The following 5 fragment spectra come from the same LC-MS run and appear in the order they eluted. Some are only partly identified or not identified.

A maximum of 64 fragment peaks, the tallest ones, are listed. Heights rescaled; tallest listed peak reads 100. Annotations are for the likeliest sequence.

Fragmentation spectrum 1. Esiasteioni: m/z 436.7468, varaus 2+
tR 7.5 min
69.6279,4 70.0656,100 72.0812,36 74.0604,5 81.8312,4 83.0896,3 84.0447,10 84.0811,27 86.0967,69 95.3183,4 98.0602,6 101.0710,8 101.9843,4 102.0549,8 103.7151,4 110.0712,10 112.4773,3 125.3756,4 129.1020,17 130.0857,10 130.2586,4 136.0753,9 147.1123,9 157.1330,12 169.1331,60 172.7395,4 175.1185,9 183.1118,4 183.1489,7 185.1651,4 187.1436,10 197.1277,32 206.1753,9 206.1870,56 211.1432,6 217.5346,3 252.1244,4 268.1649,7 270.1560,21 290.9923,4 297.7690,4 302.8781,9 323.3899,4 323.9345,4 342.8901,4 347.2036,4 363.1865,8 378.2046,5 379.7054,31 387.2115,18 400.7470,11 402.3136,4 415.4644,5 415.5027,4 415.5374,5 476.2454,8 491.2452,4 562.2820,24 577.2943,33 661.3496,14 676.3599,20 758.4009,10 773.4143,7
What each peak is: [(70.0656, "imm P"), (72.0812, "imm V"), (74.0604, "imm T"), (169.1331, "a(2)"), (175.1185, "y(1)"), (197.1277, "b(2)"), (347.2036, "y(3)"), (378.2046, "y(7)-H2O 2+"), (387.2115, "y(7) 2+"), (476.2454, "y(4)"), (577.2943, "y(5)"), (676.3599, "y(6)"), (773.4143, "y(7)")]
Proposed peptide: VPVTQ(+0.98)ATR
Confidence: high, 99%
Modifications: deamidation on Q5
Elemental formula: C37H65N11O13

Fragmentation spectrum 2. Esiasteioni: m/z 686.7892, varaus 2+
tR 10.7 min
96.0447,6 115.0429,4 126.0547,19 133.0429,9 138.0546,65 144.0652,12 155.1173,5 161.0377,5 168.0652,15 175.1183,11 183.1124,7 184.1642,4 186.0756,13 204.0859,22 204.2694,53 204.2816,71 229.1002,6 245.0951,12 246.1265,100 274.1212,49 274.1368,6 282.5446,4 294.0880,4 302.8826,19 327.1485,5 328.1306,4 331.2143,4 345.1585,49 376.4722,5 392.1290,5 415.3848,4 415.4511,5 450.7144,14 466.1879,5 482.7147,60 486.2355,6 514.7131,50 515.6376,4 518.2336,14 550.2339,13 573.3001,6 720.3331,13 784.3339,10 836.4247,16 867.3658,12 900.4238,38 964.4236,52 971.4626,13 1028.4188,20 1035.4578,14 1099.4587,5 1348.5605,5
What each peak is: [(133.0429, "a(1)"), (175.1183, "y(1)"), (246.1265, "a(2)"), (274.1212, "b(2)"), (327.1485, "b(3)-H2O"), (345.1585, "b(3)"), (466.1879, "y(7) 2+"), (482.7147, "y(8)-CH4SO 2+"), (514.7131, "y(8) 2+"), (518.2336, "y(9)-CH4SO 2+"), (550.2339, "y(9) 2+"), (784.3339, "y(6)"), (867.3658, "y(7)-CH4SO"), (964.4236, "y(8)-CH4SO"), (1028.4188, "y(8)"), (1035.4578, "y(9)-CH4SO"), (1099.4587, "y(9)")]
Proposed peptide: C(+57.02)LAPM(+15.99)M(+31.99)SEVMR
Confidence: medium, 75%
Alternatives: C(+57.02)LAPM(+15.99)MSEVM(+31.99)R (very low, 10%)
Localization is not certain.

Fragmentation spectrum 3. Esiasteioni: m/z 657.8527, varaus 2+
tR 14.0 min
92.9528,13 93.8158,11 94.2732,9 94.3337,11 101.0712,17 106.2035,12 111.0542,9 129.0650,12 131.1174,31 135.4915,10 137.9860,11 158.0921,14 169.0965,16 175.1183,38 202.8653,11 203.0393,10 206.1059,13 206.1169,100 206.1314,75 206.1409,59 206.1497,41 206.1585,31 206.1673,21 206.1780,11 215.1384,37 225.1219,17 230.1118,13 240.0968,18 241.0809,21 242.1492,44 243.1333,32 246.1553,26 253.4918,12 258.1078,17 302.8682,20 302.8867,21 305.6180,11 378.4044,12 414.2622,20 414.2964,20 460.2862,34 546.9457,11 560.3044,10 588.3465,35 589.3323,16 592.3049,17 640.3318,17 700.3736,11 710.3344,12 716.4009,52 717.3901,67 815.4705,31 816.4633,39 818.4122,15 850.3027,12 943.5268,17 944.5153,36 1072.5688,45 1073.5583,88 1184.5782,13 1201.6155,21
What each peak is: [(101.0712, "imm Q"), (158.0921, "y(1)-NH3"), (175.1183, "y(1)"), (225.1219, "b(2)-NH3"), (242.1492, "b(2)"), (246.1553, "y(2)"), (460.2862, "y(4)"), (588.3465, "y(5)"), (592.3049, "y(10)-H2O 2+"), (710.3344, "b(6)-NH3"), (717.3901, "y(6)"), (816.4633, "y(7)"), (944.5153, "y(8)"), (1073.5583, "y(9)"), (1184.5782, "y(10)-NH3"), (1201.6155, "y(10)")]
Proposed peptide: IQEQVQ(+0.98)QTLAR
Confidence: low, 45%
Alternatives: IQEQVQQ(+0.98)TLAR (very low, 35%); IQEQ(+0.98)VQQTLAR (very low, 20%)
Localization is not certain.

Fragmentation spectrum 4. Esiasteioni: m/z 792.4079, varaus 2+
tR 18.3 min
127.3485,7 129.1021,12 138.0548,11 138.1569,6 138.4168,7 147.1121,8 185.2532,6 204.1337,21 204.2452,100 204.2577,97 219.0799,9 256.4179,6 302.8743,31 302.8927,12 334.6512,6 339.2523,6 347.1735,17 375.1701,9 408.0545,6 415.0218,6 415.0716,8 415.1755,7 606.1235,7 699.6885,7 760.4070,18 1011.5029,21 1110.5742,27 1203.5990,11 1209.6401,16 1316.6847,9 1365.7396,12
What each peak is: [(129.1021, "y(1)-H2O"), (147.1121, "y(1)"), (204.1337, "y(2)"), (219.0799, "b(2)"), (347.1735, "a(4)"), (375.1701, "b(4)"), (760.4070, "precursor-CH4SO 2+"), (1011.5029, "y(10)"), (1110.5742, "y(11)"), (1203.5990, "b(13)-CH4SO"), (1209.6401, "y(12)"), (1316.6847, "b(14)-CH4SO"), (1365.7396, "y(14)")]
Proposed peptide: AM(+15.99)GVVVATGVNTEIGK plus a sodium ion in place of a proton (+21.982 Da), site not determined
Confidence: low, 40%

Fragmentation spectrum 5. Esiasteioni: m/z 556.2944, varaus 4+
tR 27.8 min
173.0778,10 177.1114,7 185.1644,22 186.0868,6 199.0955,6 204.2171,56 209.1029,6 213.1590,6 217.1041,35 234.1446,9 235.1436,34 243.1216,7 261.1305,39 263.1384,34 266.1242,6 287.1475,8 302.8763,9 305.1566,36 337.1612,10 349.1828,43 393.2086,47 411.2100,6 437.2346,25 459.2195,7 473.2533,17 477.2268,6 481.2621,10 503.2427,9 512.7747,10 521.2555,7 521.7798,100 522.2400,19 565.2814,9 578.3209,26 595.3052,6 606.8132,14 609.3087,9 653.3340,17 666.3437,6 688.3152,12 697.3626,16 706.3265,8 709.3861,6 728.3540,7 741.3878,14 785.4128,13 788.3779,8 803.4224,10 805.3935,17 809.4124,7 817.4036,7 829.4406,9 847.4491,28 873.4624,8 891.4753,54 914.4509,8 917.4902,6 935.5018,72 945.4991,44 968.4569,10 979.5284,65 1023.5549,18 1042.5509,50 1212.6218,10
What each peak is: none made
Proposed peptide: unidentified

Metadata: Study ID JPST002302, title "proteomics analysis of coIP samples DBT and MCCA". Species: Mus musculus. Heart lysates in RIPA buffer immunoprecipitated with anti-DBT, anti-MCCA or IgG on protein G beads; tryptic peptides analysed label-free by nanoLC C18 on Q Exactive HF, positive ESI, data-dependent acquisition. Conditions of this sample: genotype: wild type; treatment: IgG control pull-down. Proteolysis was carried out with trypsin. These are HCD spectra.